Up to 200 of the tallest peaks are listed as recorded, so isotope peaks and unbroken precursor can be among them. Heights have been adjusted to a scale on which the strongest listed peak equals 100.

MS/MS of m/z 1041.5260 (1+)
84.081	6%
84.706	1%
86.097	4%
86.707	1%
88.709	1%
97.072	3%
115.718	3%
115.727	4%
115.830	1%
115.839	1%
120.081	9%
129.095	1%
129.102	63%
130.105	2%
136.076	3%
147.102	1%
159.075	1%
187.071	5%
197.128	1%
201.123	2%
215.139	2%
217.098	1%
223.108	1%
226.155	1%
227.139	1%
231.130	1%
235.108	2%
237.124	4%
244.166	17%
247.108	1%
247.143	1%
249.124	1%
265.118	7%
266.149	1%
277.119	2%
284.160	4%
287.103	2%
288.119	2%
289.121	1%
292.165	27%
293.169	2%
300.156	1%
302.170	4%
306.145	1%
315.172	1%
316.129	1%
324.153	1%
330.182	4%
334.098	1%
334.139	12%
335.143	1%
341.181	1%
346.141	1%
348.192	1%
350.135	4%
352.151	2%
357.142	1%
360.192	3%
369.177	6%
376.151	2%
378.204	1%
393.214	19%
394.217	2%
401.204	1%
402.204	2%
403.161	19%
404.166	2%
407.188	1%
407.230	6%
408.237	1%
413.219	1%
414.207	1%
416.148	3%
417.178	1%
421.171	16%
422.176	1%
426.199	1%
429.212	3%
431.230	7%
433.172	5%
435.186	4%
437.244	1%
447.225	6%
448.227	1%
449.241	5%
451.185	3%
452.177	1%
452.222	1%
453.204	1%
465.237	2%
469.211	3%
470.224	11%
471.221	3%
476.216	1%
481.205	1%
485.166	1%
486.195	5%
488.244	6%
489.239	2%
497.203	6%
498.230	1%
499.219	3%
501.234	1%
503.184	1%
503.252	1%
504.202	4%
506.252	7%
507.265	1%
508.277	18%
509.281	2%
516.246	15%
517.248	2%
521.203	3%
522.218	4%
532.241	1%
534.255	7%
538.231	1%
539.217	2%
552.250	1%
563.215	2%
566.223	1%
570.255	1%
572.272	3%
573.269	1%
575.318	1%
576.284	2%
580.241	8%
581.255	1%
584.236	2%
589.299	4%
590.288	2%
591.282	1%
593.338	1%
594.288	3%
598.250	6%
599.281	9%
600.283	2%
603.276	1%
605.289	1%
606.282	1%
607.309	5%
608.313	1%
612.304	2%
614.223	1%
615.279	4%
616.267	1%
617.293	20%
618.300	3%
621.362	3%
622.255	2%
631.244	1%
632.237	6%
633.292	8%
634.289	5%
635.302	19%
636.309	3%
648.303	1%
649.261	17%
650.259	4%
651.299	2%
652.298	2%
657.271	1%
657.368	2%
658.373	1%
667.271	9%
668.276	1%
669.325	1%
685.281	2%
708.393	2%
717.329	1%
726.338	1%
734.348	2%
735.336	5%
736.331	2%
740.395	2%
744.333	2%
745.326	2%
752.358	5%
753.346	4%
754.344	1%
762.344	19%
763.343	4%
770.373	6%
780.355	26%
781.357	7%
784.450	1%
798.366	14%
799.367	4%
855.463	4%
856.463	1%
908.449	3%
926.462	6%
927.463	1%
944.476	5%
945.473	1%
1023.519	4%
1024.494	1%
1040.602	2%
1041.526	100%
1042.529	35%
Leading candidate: GEFSITYKP
Confidence: 99%
Precursor mass error: +0.8 ppm
Cleavages seen: 7 of 8
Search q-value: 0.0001
Protein: Small ribosomal subunit protein uS19 (RPS15, P62841)
Species: Homo sapiens
Neutral mass: 1040.519 Da
Residues whose order the peaks leave open: G1-E2
Fragment annotation:
y2	244.166
y3	407.230
y4	508.277
y5	621.362
y6	708.393
y7	855.463
b2	187.071
b3	334.139
b4	421.171
b5	534.255
b6	635.302
b7	798.366
b8	926.462
y2-H2O	226.155
b4-H2O	403.161
b5-H2O	516.246
b6-H2O	617.293
b7-H2O	780.355
b8-H2O	908.449
a2	159.075
a3	306.145
a6	607.309
a7	770.373
prec-H2O	1023.519
prec-NH3	1024.494
prec	1041.526
internal SIT-H2O	284.160
internal SIT	302.170
internal FSI-H2O	330.182
internal FSI	348.192
internal ITY-H2O	360.192
internal ITY	378.204
internal TYK	393.214
internal FSIT	449.241
internal SITY	465.237
imm(K-NH3)	84.081
imm(L/I)	86.097
imm(F)	120.081
imm(Y)	136.076
b3 M+1	335.143
internal TYK M+1	394.217
b4-H2O M+1	404.166
y3 M+1	408.237
b4 M+1	422.176
y4 M+1	509.281
b5-H2O M+1	517.248
a6 M+1	608.313
b6-H2O M+1	618.300
b6 M+1	636.309
b7-H2O M+1	781.357
b7 M+1	799.367
y7 M+1	856.463
b8 M+1	927.463
prec M+1	1042.529

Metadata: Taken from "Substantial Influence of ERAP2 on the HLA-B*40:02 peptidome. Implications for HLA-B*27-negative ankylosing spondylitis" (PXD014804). This one is from Homo sapiens. Sample conditions: strain: HMy2.C1R transfected with HLA-B*40:02; material: B lymphoblastoid cells; extract: HLA class I-bound peptides (W6/32 immunoaffinity, acid elution). The peptides were not produced by a protease digestion step. Note that the data were acquired on Q Exactive with HCD fragmentation.